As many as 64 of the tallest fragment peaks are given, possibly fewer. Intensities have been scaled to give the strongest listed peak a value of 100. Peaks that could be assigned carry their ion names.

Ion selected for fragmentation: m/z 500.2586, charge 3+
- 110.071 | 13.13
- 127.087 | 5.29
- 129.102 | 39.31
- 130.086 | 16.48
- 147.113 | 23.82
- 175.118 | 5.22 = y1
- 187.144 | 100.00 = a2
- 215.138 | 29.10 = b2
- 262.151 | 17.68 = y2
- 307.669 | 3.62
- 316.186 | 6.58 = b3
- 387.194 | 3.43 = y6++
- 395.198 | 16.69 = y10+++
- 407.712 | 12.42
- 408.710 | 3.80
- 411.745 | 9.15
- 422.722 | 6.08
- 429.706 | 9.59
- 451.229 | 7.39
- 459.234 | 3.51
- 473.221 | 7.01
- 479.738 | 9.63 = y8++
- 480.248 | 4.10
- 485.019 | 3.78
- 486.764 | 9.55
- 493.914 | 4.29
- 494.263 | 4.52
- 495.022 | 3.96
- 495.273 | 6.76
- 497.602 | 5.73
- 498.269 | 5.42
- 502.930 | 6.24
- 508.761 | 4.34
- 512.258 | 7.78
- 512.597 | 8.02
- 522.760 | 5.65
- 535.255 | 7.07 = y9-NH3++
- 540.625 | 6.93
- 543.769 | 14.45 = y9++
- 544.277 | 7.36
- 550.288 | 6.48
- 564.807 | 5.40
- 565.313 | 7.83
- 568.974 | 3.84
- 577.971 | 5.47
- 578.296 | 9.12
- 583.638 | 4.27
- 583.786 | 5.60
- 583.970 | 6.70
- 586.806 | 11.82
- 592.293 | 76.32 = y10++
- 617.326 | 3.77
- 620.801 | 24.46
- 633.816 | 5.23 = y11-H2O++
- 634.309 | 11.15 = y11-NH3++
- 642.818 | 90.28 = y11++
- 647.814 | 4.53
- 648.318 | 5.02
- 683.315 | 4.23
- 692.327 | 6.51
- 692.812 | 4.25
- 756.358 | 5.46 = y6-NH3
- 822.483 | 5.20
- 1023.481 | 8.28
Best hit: TITPQNAPREESR, 99%
Modified residues: none
Molecular formula: C61H103N21O23
Precursor error: +0.3 ppm
Explained intensity: 51%
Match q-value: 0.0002
Protein: Bcl-2-associated transcription factor 1 (Bclaf1, Q8K019)
Residues: 303-315
Observed mass: 1497.754 Da
Stretches of unproven order: T1-I2, N6-A7, P8-E11

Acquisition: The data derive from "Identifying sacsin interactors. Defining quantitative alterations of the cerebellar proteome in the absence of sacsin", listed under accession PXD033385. Organisms in this study: Homo sapiens and Mus musculus. Sample details: strain: C57BL/6; material: cerebellum; genotype: wild type; extract: whole tissue lysate (8 M urea); method: Orbitrap Exploris 480. Digestion protease: trypsin. These are HCD spectra.